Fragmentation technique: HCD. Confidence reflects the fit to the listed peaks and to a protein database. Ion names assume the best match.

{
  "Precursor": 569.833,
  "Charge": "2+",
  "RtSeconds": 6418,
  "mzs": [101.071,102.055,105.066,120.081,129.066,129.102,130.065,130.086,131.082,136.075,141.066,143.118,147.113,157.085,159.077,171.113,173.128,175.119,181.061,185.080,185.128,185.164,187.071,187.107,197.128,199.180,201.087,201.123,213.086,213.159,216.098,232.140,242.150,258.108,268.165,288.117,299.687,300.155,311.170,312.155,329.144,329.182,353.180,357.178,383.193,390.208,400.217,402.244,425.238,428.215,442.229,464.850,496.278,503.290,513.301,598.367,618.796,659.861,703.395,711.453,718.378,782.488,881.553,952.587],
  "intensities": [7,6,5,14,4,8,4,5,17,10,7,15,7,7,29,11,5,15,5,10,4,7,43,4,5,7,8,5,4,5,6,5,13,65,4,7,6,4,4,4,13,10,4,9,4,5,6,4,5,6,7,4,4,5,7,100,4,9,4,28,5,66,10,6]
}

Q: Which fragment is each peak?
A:
y1 +R	175.12
y2 +G	232.14
y4 +AV	402.24
y6 +PV	598.37
y6++	299.69
y7 +L	711.45
y8 +A	782.49
y9 +V	881.55
y10 +A	952.59
b2 +GE	187.07
b3 +A	258.11
b4 +V	357.18
b5 +A	428.22
a2	159.08
a4	329.18
a5	400.22
internal AV-CO	143.12
internal AV	171.11
internal AL	185.13
internal PV	197.13
internal EA	201.09
internal AVA	242.15
internal PVA	268.17
internal EAV	300.16
immonium E	102.06

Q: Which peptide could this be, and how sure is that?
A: GEAVALPVAVGR [very high, 99%]